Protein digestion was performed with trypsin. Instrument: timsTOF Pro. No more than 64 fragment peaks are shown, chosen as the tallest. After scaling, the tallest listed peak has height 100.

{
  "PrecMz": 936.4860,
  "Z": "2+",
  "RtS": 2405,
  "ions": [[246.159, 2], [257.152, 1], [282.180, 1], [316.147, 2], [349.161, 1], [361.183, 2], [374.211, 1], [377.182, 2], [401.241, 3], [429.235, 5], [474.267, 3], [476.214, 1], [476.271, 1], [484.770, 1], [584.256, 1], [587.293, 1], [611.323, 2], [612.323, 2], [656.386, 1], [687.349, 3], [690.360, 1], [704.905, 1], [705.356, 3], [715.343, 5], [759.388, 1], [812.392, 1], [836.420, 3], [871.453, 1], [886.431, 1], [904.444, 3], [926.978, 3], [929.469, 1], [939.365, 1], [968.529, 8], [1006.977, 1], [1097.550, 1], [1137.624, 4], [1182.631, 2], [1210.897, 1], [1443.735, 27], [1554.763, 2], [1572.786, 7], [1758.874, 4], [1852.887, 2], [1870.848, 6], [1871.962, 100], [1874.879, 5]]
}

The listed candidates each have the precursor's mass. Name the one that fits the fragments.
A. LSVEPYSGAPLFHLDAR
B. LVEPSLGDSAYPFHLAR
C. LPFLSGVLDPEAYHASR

A (LSVEPYSGAPLFHLDAR). How many b and y ions match? 12 for A, 2 for B and 1 for C.

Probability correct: 99%
Marked peaks: y2 = 246.159, b3-H2O = 282.180, y3 = 361.183, a4 = 401.241, b4 = 429.235, y4 = 474.267, int. PYSGA = 476.214, y8++ = 484.770, y5 = 611.323, y15++ = 836.420, b9-H2O = 886.431, b9 = 904.444, y8 = 968.529, y13 = 1443.735, y14-H2O = 1554.763, y14 = 1572.786, y16 = 1758.874, prec = 1871.962